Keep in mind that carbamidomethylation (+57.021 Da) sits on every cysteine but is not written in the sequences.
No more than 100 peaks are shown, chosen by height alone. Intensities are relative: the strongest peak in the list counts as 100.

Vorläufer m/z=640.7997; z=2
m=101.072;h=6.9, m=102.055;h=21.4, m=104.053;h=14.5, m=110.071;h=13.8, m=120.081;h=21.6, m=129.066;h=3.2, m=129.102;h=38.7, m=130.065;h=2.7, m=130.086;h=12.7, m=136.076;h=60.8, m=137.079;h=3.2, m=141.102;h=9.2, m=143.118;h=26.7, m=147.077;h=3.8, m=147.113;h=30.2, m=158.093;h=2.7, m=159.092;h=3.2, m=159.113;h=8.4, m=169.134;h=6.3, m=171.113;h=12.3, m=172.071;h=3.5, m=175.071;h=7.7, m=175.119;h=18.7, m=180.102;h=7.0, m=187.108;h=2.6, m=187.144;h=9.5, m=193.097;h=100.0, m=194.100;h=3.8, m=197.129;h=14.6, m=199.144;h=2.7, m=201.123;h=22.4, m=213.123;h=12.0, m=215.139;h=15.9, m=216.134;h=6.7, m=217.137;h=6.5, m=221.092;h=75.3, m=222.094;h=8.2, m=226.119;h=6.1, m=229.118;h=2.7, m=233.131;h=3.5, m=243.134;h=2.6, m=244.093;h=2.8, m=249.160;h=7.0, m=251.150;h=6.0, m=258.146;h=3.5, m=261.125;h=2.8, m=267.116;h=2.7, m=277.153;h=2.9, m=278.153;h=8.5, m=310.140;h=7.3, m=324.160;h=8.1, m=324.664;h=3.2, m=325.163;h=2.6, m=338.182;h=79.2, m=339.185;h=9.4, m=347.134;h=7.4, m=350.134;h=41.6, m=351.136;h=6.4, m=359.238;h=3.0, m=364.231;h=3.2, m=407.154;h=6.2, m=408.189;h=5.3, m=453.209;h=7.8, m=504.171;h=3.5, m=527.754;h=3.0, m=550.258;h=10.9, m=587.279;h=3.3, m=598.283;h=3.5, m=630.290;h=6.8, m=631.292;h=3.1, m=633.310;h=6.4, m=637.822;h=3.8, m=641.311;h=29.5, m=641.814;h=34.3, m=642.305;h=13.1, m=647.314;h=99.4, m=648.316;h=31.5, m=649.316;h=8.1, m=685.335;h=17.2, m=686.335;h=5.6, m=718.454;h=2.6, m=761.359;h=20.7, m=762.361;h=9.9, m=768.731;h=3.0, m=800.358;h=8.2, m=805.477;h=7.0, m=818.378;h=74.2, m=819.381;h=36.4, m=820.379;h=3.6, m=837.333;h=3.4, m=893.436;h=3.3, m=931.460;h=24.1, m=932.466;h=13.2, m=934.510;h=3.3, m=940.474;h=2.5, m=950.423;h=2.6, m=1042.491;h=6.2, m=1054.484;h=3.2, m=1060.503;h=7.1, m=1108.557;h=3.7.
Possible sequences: {"GYEIGNPPDYR": "confident, 99%"}
Neutral mass: 1279.585 Da
Assigned peaks: 175.119 y(1), 338.182 y(2), 453.209 y(3), 550.258 y(4), 647.314 y(5), 324.160 y(5)^2+, 761.359 y(6), 818.378 y(7), 931.460 y(8), 1060.503 y(9), 221.092 b(2), 350.134 b(3), 158.093 y(1)-NH3, 630.290 y(5)-NH3, 1042.491 y(9)-H2O, 193.097 a(2), 143.118 IG-CO internal, 171.113 IG internal, 172.071 GN internal, 215.139 EI-CO internal, 243.134 EI internal, 310.140 PPD internal, 102.055 imm(E), 136.076 imm(Y), 137.079 imm(Y) isotope, 194.100 a(2) isotope, 222.094 b(2) isotope, 324.664 y(5)^2+ isotope, 325.163 y(5)^2+ 2nd isotope, 339.185 y(2) isotope, 351.136 b(3) isotope, 631.292 y(5)-NH3 isotope, 648.316 y(5) isotope, 649.316 y(5) 2nd isotope, 762.361 y(6) isotope, 819.381 y(7) isotope, 820.379 y(7) 2nd isotope, 932.466 y(8) isotope

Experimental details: Biological source: Homo sapiens. Conditions of this sample: material: peripheral blood mononuclear cell nuclear extract; treatment: none (nuclear proteome); extract: nuclear extract, FASP digest; method: label-free, SAX fractionation; fraction: SAX pH 8. Peptide fragmentation: HCD.